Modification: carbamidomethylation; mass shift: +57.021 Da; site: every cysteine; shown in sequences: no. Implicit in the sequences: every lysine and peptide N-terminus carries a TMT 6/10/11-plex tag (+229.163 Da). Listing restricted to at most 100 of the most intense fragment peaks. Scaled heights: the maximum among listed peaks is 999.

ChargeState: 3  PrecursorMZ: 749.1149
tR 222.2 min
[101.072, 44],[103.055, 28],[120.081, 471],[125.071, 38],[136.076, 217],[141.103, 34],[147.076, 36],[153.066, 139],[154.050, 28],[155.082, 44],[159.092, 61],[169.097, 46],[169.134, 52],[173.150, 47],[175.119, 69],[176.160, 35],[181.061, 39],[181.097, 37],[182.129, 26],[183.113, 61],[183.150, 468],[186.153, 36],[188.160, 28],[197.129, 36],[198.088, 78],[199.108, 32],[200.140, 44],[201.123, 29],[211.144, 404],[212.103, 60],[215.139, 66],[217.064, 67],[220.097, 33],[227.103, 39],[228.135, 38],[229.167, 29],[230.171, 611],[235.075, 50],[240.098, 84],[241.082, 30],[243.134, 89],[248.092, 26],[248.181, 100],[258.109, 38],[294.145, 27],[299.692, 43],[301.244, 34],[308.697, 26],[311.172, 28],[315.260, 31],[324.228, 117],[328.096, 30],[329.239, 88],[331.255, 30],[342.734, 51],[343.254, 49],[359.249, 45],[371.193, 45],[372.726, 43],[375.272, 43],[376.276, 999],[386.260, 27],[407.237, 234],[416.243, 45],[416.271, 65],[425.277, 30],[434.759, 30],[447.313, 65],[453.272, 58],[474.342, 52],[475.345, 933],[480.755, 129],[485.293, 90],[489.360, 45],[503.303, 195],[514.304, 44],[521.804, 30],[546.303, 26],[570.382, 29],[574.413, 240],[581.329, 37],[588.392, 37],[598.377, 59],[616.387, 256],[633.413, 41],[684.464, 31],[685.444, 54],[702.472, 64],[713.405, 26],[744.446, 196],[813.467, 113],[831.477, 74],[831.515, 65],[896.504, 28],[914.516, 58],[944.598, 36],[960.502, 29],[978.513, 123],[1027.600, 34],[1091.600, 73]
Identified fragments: 376.276 is y1 +K, 475.345 is y2 +V, 574.413 is y3 +V, 702.472 is y4 +Q, 831.515 is y5 +E, 944.598 is y6 +L, 329.239 is b1 +V, 416.271 is b2 +S, 503.303 is b3 +S, 616.387 is b4 +L, 744.446 is b5 +Q, 831.477 is b6 +S, 978.513 is b7 +M(ox), 1091.600 is b8 +L, 359.249 is y1-NH3, 684.464 is y4-H2O, 685.444 is y4-NH3, 485.293 is b3-H2O, 598.377 is b4-H2O, 813.467 is b6-H2O, 914.516 is b7-CH4SO, 960.502 is b7-H2O, 1027.600 is b8-CH4SO, 301.244 is a1, 588.392 is a4, 324.228 is int. LPL, 371.193 is int. LEQ, 453.272 is int. PLLE, 581.329 is int. PLLEQ, 101.072 is Imm-Q, 230.171 is cleaved tag
Peptide call: VSSLQSM(ox)LPLLEQVVK
Estimated confidence: 0.99
PTMs: oxidation on M7
Chemical formula: C95[13C]8H179N21[15N]2O29S
Error: +2.7 ppm
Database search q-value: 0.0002
From protein: Heat shock protein 60 (EMIHUDRAFT_459873, R1D6F2)
Position in protein: 268-283
Taxon: Emiliania huxleyi

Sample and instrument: Origin (species): Emiliania huxleyi. Proteins were cut into peptides with trypsin. Recorded with HCD fragmentation (instrument: Q Exactive HF).